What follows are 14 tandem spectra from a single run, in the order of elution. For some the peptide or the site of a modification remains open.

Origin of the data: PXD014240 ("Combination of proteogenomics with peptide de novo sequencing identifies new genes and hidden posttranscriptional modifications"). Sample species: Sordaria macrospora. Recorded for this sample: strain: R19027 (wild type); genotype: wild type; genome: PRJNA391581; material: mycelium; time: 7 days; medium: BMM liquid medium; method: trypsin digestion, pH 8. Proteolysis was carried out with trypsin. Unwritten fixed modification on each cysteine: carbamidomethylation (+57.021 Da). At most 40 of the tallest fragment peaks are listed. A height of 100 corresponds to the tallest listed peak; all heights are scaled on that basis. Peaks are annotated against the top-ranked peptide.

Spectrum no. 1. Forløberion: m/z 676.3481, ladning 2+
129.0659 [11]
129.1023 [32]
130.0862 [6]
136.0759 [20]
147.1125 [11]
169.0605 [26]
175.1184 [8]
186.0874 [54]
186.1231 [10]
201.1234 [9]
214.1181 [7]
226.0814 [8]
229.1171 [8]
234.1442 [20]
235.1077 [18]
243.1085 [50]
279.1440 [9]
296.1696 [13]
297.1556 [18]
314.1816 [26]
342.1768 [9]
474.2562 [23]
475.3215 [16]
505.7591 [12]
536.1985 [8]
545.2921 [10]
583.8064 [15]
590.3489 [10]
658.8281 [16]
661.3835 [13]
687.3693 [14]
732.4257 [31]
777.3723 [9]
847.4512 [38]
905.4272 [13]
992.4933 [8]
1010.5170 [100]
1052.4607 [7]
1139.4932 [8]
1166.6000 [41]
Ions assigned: {"y1-H2O": 129.1023, "y1-NH3": 130.0862, "imm. Y": 136.0759, "y1": 147.1125, "b2-NH3": 169.0605, "b2": 186.0874, "int(LS)": 201.1234, "b3-NH3": 226.0814, "y2": 234.1442, "b3": 243.1085, "a4": 314.1816, "b4": 342.1768, "y4": 475.3215, "y9++": 505.7591, "y11++": 583.8064, "y5": 590.3489, "y6": 661.3835, "y7": 732.4257, "y8": 847.4512, "y9-H2O": 992.4933, "y9": 1010.5170, "y11": 1166.6000}
Sequences that fit:
1. GQGVYDAADKLSK - 99%
Precursor error: +2.7 ppm
Protein match: Amine oxidase (SMACR_00731, A0A8S9A3S4)
Protein positions: 655-667

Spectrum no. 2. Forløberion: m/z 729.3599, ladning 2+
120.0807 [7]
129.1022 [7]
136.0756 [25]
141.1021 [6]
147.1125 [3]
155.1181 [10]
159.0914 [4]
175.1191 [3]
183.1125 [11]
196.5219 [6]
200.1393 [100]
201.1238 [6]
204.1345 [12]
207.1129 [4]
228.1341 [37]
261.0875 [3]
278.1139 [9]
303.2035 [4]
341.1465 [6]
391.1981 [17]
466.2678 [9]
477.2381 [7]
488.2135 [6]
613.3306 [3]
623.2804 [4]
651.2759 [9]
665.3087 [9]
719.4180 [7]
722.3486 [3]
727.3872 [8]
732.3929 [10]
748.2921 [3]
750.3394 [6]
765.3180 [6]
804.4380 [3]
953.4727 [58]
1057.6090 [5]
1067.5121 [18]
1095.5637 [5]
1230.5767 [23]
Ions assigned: {"imm. F": 120.0807, "y1-H2O": 129.1022, "imm. Y": 136.0756, "y1": 147.1125, "a2": 200.1393, "y2": 204.1345, "b2": 228.1341, "int(YN)": 278.1139, "y3": 303.2035, "int(NPE)": 341.1465, "b3": 391.1981, "y4": 466.2678, "y8++": 477.2381, "b4-NH3": 488.2135, "y5": 613.3306, "int(PENFY)": 651.2759, "y6": 727.3872, "y8": 953.4727, "y9": 1067.5121, "y10": 1230.5767}
Sequences that fit:
1. NIYNPENFYVGK - 99%
Precursor error: +4.5 ppm
Protein match: Tubulin gamma chain (SMACR_06124, A0A8S9A4Q2)
Protein positions: 84-95

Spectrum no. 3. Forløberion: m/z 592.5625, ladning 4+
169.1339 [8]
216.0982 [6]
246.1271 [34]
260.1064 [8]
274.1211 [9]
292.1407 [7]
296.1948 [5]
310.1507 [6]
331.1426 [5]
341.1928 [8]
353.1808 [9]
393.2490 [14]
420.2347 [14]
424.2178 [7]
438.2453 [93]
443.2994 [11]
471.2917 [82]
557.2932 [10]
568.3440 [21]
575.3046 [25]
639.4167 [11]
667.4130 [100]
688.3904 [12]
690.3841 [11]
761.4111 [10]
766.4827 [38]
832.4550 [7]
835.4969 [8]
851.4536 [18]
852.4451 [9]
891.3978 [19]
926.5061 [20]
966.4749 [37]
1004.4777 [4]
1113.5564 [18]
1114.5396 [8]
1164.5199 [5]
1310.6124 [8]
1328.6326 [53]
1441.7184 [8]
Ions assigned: {"int(GGT)": 216.0982, "int(CL-CO)": 246.1271, "int(VC)": 260.1064, "int(CL)": 274.1211, "int(HPG)": 292.1407, "int(VPV)": 296.1948, "int(CLG)": 331.1426, "y3": 341.1928, "y4-H2O": 420.2347, "y4": 438.2453, "a5": 443.2994, "b5": 471.2917, "b6": 568.3440, "y5": 575.3046, "a7": 639.4167, "b7": 667.4130, "y6": 688.3904, "b8": 766.4827, "y7": 851.4536, "b9": 926.5061, "y8": 966.4749, "y9": 1113.5564, "y12-H2O": 1310.6124, "y12": 1328.6326, "y13": 1441.7184}
Sequences that fit:
1. KVSGVPVVCLGGTFDYLHPGHK - 99%
Precursor error: +0.2 ppm
Protein match: Pantetheine-phosphate adenylyltransferase family protein (SMACR_07437, A0A8S8ZP80)
Protein positions: 246-267

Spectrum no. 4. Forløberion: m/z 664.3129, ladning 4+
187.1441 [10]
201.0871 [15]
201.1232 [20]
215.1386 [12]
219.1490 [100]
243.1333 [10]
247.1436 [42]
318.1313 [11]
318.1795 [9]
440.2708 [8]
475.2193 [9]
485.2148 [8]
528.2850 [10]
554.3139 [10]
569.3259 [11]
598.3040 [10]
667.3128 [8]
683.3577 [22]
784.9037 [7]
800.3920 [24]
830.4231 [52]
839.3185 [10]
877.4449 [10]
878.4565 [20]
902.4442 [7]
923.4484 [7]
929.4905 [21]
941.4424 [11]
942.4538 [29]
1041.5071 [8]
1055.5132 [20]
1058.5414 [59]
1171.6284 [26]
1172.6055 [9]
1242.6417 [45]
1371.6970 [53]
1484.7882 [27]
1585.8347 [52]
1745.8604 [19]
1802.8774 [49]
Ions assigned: {"int(TL-CO)": 187.1441, "int(AE)": 201.0871, "int(TL)": 215.1386, "a2": 219.1490, "int(LE)": 243.1333, "b2": 247.1436, "b3": 318.1795, "y3": 440.2708, "y4": 554.3139, "y5": 683.3577, "y13-NH3++": 784.9037, "y6": 830.4231, "y7": 929.4905, "y8-NH3": 1041.5071, "y8": 1058.5414, "y9": 1171.6284, "y10": 1242.6417, "y11": 1371.6970, "y12": 1484.7882, "y13": 1585.8347, "y14": 1745.8604, "y15": 1802.8774}
Sequences that fit:
1. FVAEGSNM[Oxidation]GCTLEAIEVFENHRK - 99%
Precursor error: -1.5 ppm
Protein match: Glutamate dehydrogenase (SMACR_07546, A0A8S9A0U9)
Protein positions: 332-354

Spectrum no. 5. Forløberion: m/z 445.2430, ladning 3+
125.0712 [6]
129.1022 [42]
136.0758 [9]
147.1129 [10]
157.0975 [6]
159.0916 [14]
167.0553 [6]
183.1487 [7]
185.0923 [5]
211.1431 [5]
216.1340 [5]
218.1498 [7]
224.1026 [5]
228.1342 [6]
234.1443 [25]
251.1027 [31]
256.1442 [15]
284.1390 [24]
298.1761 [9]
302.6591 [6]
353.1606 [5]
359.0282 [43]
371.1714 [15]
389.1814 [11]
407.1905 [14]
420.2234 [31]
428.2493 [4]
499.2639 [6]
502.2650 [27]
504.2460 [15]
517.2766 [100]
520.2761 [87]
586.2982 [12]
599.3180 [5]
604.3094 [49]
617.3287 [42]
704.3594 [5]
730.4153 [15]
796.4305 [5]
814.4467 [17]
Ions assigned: {"y1-H2O": 129.1022, "imm. Y": 136.0758, "y1": 147.1129, "int(SP-CO)": 157.0975, "imm. W": 159.0916, "int(IP-CO)": 183.1487, "int(SP)": 185.0923, "int(IP)": 211.1431, "y2-H2O": 216.1340, "y2": 234.1443, "a2": 251.1027, "int(PW-CO)": 256.1442, "int(PW)": 284.1390, "int(PLS)": 298.1761, "y5++": 302.6591, "int(SPW-H2O)": 353.1606, "int(SPW)": 371.1714, "b3-H2O": 389.1814, "b3": 407.1905, "y3": 420.2234, "y4-H2O": 499.2639, "b4-H2O": 502.2650, "y4": 517.2766, "b4": 520.2761, "y5-H2O": 586.2982, "b5-H2O": 599.3180, "y5": 604.3094, "b5": 617.3287, "b6": 730.4153, "y7-H2O": 796.4305, "y7": 814.4467}
Sequences that fit:
1. DYKIPLSPWSK - 99%
Precursor error: -0.5 ppm

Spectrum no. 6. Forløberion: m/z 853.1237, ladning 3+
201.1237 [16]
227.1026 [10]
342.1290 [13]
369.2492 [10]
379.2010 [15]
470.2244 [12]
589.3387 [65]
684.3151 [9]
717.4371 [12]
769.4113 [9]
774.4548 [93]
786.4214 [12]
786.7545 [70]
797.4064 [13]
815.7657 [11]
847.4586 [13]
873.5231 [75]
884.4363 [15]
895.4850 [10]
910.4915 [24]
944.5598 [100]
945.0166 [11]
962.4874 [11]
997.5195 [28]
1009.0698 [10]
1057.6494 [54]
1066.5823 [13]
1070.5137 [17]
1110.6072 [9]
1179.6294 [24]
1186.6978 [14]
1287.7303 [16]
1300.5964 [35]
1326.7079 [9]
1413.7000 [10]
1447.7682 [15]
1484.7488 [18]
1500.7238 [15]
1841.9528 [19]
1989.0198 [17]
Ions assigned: {"b2": 201.1237, "int(PE)": 227.1026, "int(PED)": 342.1290, "y3": 379.2010, "int(PEDK)": 470.2244, "y5": 589.3387, "y6": 717.4371, "b7": 769.4113, "y7": 774.4548, "y21+++": 786.4214, "precursor-NH3+++": 847.4586, "y8": 873.5231, "b8": 884.4363, "y9": 944.5598, "b9": 997.5195, "y10": 1057.6494, "b10": 1110.6072, "y11": 1186.6978, "y12": 1287.7303, "y13": 1447.7682, "b13": 1500.7238}
Sequences that fit:
1. LSPEDKVDILCTELAVGKPITMK - 99%
Precursor error: -2.0 ppm
Protein match: Aconitate hydratase, mitochondrial (SMACR_03518, A0A8S9A201)
Protein positions: 685-707

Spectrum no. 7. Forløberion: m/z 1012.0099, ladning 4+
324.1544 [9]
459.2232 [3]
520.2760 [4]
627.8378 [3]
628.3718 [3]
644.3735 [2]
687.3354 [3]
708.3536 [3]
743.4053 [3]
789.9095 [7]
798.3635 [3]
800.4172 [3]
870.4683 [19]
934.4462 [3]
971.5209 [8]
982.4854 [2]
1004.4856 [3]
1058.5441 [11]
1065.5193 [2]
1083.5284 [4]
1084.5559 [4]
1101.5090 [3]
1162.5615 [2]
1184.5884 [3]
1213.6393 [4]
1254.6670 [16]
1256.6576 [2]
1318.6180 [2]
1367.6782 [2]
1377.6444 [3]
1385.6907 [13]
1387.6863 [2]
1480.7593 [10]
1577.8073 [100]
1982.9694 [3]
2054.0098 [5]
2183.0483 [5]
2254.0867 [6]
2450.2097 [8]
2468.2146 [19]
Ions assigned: {"int(PPE)": 324.1544, "int(PFVD)": 459.2232, "int(PPEPV)": 520.2760, "y12++": 627.8378, "y6": 644.3735, "int(PFVDID)": 687.3354, "b7": 743.4053, "y8": 870.4683, "b9": 971.5209, "y10": 1058.5441, "b11": 1213.6393, "y12": 1254.6670, "b13-H2O": 1367.6782, "b13": 1385.6907, "b26-NH3++": 1387.6863, "y14": 1480.7593, "y15": 1577.8073, "b18": 1982.9694, "b19": 2054.0098, "b20": 2183.0483, "b21": 2254.0867, "b23-H2O": 2450.2097, "b23": 2468.2146}
Sequences that fit:
1. VGKPFVDIDIEGDPENKEAEALTPPEPVSTPEGQQAIK - 90%
Precursor error: -2.7 ppm
Protein match: Dihydrolipoamide acetyltransferase component of pyruvate dehydrogenase complex (SMACR_04361, A0A8S9A1K4)
Protein positions: 144-181

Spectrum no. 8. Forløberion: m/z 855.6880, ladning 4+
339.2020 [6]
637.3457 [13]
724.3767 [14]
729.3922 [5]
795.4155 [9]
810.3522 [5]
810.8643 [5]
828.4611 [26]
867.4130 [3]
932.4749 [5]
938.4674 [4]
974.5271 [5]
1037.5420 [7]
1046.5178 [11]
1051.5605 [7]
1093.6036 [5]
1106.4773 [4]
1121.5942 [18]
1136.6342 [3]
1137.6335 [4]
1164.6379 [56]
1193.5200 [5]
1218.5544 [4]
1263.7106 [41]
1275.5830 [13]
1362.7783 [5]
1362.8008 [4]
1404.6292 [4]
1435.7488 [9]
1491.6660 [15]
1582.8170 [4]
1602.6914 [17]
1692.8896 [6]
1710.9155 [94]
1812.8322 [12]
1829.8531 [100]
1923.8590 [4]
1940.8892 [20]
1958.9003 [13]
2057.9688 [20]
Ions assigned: {"int(PIQ)": 339.2020, "y5": 637.3457, "y6": 724.3767, "b6": 729.3922, "y7": 795.4155, "b7": 828.4611, "y8": 932.4749, "y9": 1046.5178, "b10": 1093.6036, "b22-NH3++": 1121.5942, "b11": 1164.6379, "y11": 1218.5544, "b12": 1263.7106, "y12": 1275.5830, "b13": 1362.7783, "y13": 1404.6292, "y14": 1491.6660, "y15-NH3": 1602.6914, "y17-NH3": 1812.8322, "y17": 1829.8531, "y18-H2O": 1940.8892, "y18": 1958.9003, "y19": 2057.9688}
Sequences that fit:
1. LITTYHVPPAAVVVEPIQSEGGDNHASPAFFR - 99%
Precursor error: -2.4 ppm
Protein match: 4-aminobutyrate aminotransferase (SMACR_01953, A0A8S8ZN27)
Protein positions: 295-326

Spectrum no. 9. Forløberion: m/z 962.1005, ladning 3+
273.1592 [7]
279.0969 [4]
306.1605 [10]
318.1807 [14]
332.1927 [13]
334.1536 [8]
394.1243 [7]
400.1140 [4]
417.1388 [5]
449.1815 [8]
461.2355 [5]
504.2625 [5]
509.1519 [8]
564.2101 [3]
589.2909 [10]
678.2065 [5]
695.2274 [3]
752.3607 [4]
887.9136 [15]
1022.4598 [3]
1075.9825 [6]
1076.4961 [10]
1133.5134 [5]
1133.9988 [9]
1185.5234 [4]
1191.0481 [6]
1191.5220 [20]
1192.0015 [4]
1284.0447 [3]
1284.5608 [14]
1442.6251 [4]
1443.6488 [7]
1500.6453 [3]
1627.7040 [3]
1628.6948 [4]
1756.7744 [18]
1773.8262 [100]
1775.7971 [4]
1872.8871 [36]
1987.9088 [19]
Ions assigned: {"int(DY)": 279.0969, "int(FW-CO)": 306.1605, "b3": 318.1807, "y3": 332.1927, "int(FW)": 334.1536, "int(DDY)": 394.1243, "int(WDD)": 417.1388, "int(FWD)": 449.1815, "y4": 461.2355, "b4": 504.2625, "int(DDYD)": 509.1519, "int(FWDD)": 564.2101, "y6": 589.2909, "y7": 752.3607, "y19++": 1075.9825, "y20++": 1133.5134, "y22++": 1284.0447, "y12-H2O": 1443.6488, "y16-NH3": 1756.7744, "y16": 1773.8262, "y17": 1872.8871, "y18": 1987.9088}
Sequences that fit:
1. GLFWDDYDVPGGTYRENFYGAEGQK - 90%
Precursor error: +0.7 ppm
Protein match: Luciferase-like domain-containing protein (SMACR_08553, A0A8S9A1G6)
Protein positions: 436-460

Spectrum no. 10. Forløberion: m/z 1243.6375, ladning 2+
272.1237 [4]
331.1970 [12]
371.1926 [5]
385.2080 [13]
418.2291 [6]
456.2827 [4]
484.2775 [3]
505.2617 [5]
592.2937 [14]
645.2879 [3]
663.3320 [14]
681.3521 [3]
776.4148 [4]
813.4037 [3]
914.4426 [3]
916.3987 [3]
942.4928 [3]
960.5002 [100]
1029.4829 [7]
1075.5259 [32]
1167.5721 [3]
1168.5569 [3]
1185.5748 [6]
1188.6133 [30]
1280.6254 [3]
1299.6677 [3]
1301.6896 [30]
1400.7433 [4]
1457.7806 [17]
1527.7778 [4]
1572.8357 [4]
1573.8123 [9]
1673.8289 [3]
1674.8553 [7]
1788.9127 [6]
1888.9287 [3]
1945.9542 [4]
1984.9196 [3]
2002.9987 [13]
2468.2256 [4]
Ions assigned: {"int(GVD)": 272.1237, "y3": 331.1970, "int(GVDV)": 371.1926, "b4": 385.2080, "y4": 418.2291, "a5": 456.2827, "b5": 484.2775, "y5": 505.2617, "y6": 592.2937, "y7": 663.3320, "b8-H2O": 681.3521, "y8": 776.4148, "b9": 813.4037, "b10": 914.4426, "y10-H2O": 942.4928, "y10": 960.5002, "b11": 1029.4829, "y11": 1075.5259, "b13-H2O": 1167.5721, "b13-NH3": 1168.5569, "b13": 1185.5748, "y12": 1188.6133, "y13": 1301.6896, "y14": 1400.7433, "y15": 1457.7806, "y16": 1572.8357, "y19": 1888.9287, "y20": 1945.9542, "y21": 2002.9987}
Sequences that fit:
1. IGVDVGGTNTDGVILDPSLASSSPSK - 99%
Precursor error: +2.3 ppm
Protein match: Hydantoinase (SMACR_01476, A0A8S8ZRW5)
Protein positions: 12-37

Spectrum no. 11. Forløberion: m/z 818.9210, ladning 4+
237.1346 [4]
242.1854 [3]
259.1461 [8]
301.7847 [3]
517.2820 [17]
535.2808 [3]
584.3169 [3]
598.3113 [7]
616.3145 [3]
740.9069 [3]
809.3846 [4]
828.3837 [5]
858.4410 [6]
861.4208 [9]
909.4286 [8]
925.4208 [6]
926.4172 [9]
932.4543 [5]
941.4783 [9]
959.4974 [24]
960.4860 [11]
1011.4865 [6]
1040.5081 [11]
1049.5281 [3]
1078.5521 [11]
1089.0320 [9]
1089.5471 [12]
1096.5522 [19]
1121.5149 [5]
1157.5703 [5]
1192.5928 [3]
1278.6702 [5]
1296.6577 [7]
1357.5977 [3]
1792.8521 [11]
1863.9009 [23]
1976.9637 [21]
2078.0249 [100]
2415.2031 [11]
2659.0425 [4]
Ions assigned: {"int(HV)": 237.1346, "b2": 242.1854, "y4++": 259.1461, "y4": 517.2820, "b11++": 598.3113, "b14++": 740.9069, "b8": 858.4410, "y16++": 932.4543, "b9-H2O": 941.4783, "b9": 959.4974, "b10-H2O": 1078.5521, "b10": 1096.5522, "y20++": 1157.5703, "b12-H2O": 1278.6702, "b12": 1296.6577, "y15": 1792.8521, "y16": 1863.9009, "y17": 1976.9637, "y18": 2078.0249, "y21": 2415.2031}
Sequences that fit:
1. KLCGTNALTHVTLATTMWEAVQTLDGERR - 90%
Precursor error: +3.3 ppm
Protein match: G domain-containing protein (SMACR_06945, A0A8S8ZGE2)
Protein positions: 134-162

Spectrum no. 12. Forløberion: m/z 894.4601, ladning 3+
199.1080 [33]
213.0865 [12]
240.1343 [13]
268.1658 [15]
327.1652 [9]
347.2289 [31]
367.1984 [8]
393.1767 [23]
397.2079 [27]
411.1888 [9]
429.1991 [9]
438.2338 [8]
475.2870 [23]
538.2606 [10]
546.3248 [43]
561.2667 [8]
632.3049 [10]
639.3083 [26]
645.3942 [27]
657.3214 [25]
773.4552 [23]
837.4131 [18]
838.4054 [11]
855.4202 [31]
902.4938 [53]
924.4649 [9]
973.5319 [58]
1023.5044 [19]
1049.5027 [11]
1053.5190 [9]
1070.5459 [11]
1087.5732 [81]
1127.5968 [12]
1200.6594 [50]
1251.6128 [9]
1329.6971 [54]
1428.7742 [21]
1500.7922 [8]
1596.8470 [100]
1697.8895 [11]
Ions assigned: {"int(TP)": 199.1080, "b2-H2O": 213.0865, "int(PAA)": 240.1343, "int(PAV)": 268.1658, "int(PAAS)": 327.1652, "y3": 347.2289, "int(PTPA)": 367.1984, "int(TPTP)": 397.2079, "b4-H2O": 411.1888, "b4": 429.1991, "int(PTPAA)": 438.2338, "y4": 475.2870, "y5": 546.3248, "y6": 645.3942, "y7": 773.4552, "y8": 902.4938, "y9": 973.5319, "y10-NH3": 1070.5459, "y10": 1087.5732, "y11": 1200.6594, "y12": 1329.6971, "y13": 1428.7742, "y15": 1596.8470}
Sequences that fit:
1. [Acetyl]-STPTPAASGTATPAVELNAEQVAQSLK - 99%
Precursor error: +1.1 ppm
Protein match: Tetratricopeptide SHNi-TPR domain-containing protein (SMACR_07816, A0A8S8ZRA2)
Protein positions: 2-28

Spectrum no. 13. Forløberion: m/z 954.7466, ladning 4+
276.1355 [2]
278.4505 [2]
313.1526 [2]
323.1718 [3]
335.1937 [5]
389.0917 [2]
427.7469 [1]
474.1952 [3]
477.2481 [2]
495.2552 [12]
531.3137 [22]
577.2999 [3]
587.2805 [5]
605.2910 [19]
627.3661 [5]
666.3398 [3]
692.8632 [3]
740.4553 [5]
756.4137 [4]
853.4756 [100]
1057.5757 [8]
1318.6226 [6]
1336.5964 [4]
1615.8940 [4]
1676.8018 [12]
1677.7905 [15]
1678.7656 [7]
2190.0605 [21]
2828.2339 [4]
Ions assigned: {"int(AFG)": 276.1355, "int(PAGS)": 313.1526, "int(PPQ)": 323.1718, "y3": 335.1937, "b5-H2O": 474.1952, "y5": 531.3137, "a6": 577.2999, "b6-H2O": 587.2805, "b6": 605.2910, "int(PTTTLI)": 627.3661, "y7": 756.4137, "y8": 853.4756, "y10": 1057.5757, "y17": 1676.8018}
Sequences that fit:
1. TDAFGLPSVPTTTLILPAGSSLPSSSSSSGFPPQPVSTK - 60%

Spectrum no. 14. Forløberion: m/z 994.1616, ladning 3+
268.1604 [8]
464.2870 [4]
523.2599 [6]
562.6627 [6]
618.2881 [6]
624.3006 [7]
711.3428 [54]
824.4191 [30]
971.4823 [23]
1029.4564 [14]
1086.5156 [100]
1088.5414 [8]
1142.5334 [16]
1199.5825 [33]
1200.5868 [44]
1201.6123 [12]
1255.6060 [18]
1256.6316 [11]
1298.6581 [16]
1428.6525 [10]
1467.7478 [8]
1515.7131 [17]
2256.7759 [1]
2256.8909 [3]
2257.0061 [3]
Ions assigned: {"int(PAV)": 268.1604, "y4": 523.2599, "y5": 624.3006, "y6": 711.3428, "y7": 824.4191, "y8": 971.4823, "b9": 1029.4564, "y9": 1086.5156, "b10": 1142.5334, "y10": 1199.5825, "y10 isotope": 1200.5868, "b11": 1255.6060, "y11": 1298.6581}
Sequences that fit:
1. TEAIDHFTNLLGDSPAVIDFISTFNSR - 90%
Precursor error: +0.5 ppm
Protein match: TRIP4/RQT4 C2HC5-type zinc finger domain-containing protein (SMACR_09042, A0A8S8ZI32)
Protein positions: 30-56